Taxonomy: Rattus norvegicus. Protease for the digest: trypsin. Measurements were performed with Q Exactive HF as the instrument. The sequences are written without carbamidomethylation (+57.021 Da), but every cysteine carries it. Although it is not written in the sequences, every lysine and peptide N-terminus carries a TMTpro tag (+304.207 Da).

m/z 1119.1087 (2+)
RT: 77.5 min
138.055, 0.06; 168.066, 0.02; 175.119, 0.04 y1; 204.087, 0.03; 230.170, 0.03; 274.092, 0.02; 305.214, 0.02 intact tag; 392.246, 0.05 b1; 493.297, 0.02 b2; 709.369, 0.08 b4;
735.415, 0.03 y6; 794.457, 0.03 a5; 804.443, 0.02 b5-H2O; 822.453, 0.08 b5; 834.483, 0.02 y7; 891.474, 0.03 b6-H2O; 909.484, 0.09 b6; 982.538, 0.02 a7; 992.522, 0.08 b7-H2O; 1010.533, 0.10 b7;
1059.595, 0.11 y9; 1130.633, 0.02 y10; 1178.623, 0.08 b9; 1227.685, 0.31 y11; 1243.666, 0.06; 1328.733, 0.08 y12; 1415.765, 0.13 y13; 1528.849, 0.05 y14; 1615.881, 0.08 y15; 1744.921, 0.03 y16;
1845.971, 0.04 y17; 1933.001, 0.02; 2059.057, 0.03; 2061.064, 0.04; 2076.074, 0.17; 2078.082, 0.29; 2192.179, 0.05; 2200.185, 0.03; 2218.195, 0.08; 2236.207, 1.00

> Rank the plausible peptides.
STESLSTPAPQVFLQATR
Chance of being right: 0.99

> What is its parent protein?
Metabotropic glycine receptor (Gpr158, D4A6L0), residues 179 to 196; number of other genes with the same peptide: 1.

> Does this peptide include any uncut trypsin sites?
No missed cleavages.

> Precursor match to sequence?
A theoretical m/z of 1119.1085 puts the error at +0.2 ppm.

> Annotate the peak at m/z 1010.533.
mz=1010.533; ion=b7; description=the first 7 residues (STESLST), charge 1+